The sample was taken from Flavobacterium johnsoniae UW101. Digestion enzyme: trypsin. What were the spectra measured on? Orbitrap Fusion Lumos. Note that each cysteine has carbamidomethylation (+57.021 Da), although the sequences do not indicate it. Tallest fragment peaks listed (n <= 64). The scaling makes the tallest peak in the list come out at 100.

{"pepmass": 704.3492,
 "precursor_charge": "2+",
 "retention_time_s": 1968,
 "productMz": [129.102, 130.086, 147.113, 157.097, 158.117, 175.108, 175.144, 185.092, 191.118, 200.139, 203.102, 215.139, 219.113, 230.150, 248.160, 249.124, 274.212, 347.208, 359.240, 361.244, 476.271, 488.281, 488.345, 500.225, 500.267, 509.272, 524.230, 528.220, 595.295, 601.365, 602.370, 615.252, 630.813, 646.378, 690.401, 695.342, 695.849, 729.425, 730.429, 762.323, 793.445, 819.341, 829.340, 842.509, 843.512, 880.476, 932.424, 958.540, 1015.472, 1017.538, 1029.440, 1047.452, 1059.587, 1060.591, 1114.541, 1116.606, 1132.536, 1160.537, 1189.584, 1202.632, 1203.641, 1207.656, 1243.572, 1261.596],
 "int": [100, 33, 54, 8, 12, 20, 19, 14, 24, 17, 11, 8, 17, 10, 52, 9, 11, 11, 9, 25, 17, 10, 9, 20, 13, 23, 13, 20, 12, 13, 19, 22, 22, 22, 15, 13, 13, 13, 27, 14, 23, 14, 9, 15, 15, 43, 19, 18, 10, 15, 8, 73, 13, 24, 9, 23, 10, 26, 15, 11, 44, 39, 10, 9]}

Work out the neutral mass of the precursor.
The expression (m/z − 1.00728) × 2 evaluates to 1406.684 Da.

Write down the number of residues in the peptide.
Peptide length = 13 residues.

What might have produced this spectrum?
FAGDHSFGIDLTK (very high, 99%)

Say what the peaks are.
147.113,y1+
248.160,y2+
361.244,y3+
476.271,y4+
646.378,y6+
793.445,y7+
880.476,y8+
1017.538,y9+
509.272,y9++
1189.584,y11+
595.295,y11++
630.813,y12++
219.113,b2+
528.220,b5+
615.252,b6+
762.323,b7+
819.341,b8+
932.424,b9+
1047.452,b10+
524.230,b10++
1160.537,b11+
129.102,y1-H2O+
130.086,y1-NH3+
230.150,y2-H2O+
500.267,y9-H2O++
1029.440,b10-H2O+
1243.572,b12-H2O+
191.118,a2+
500.225,a5+
1132.536,a11+
695.342,prec-H2O++
215.139,internal-LT
695.849,prec-H2O++ M+1
Probable co-eluting peptide: TTSGTDLQIEALR (2+, m/z 702.87): b2+ 203.102, y3+ 359.240, y4+ 488.281, y5+ 601.365, y6+ 729.425, y7+ 842.509, y11+ 1202.632